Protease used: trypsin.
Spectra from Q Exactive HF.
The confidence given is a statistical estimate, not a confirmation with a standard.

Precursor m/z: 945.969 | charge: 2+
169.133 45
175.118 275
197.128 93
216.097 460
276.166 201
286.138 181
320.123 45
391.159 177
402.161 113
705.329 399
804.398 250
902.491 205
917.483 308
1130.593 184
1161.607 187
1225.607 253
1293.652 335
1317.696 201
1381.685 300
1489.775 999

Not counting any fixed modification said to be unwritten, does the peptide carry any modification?
The answer is no.

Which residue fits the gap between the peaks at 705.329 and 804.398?
Observed 99.069, residue mass 99.068, matched to valine (V).

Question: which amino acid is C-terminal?
R, arginine.

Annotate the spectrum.
y1 +R: 175.118
y2 +T: 276.166
y5 +WQD: 705.329
y6 +V: 804.398
y7 +I: 917.483
y9 +NV: 1130.593
y10 +Y: 1293.652
y12 +PV: 1489.775
b2 +NT: 216.097
b4 +GE: 402.161
int(PV-CO): 169.133
int(PV): 197.128

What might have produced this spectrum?
NTGEPVYNVIVWQDTR
Est. probability: 99%

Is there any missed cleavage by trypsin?
No, none.

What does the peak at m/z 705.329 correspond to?
m/z 705.329: y5, the last 5 residues (WQDTR), charge 1+.